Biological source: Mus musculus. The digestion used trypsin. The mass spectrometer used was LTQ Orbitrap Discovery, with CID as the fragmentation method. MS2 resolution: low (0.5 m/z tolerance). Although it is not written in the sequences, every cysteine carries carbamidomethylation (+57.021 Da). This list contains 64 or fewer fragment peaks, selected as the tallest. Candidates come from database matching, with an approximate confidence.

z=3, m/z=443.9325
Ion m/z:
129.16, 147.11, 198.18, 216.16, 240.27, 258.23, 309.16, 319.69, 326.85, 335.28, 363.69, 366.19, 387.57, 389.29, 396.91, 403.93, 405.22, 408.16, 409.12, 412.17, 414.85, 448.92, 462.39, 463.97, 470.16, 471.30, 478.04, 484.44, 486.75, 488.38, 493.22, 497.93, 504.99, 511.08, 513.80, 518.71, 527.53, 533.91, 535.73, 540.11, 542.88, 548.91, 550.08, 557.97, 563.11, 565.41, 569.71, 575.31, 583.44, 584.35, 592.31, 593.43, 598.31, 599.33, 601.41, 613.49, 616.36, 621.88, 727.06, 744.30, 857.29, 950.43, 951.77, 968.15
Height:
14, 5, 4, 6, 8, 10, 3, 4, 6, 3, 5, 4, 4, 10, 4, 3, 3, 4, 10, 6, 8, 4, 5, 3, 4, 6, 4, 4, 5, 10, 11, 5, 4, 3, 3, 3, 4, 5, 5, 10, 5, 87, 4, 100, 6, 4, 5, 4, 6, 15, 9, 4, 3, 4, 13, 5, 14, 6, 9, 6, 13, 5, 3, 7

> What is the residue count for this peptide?
The peptide has 11 residues.

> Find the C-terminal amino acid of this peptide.
It is lysine (K).

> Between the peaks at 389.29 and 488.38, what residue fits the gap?
For a gap of 99.09, the match is valine (V), with residue mass 99.07.

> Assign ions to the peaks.
147.11 y1 +K, 389.29 y3 +LE, 488.38 y4 +V, 616.36 y5 +Q, 744.30 y6 +Q, 857.29 y7 +L, 493.22 y8++ +K, 557.97 y9++ +E, 621.88 y10++ +K, 216.16 b2 +SK, 592.31 b10++, 129.16 y1-H2O, 258.23 y2-H2O, 548.91 y9-H2O++, 409.12 y10-H2O+++, 198.18 b2-H2O

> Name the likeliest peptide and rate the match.
SKEKLQQVLEK
Posterior probability: 0.99

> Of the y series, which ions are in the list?
y1, y3, y4, y5, y6, y7, y8, y9 and y10.

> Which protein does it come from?
Saccharopine dehydrogenase-like oxidoreductase (Sccpdh, Q8R127), residues 48 to 58.

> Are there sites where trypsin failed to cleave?
After K2 and K4; 2 in total.

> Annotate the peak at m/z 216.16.
m/z 216.16 is identified as b2, representing the first 2 residues (SK), charge 1+.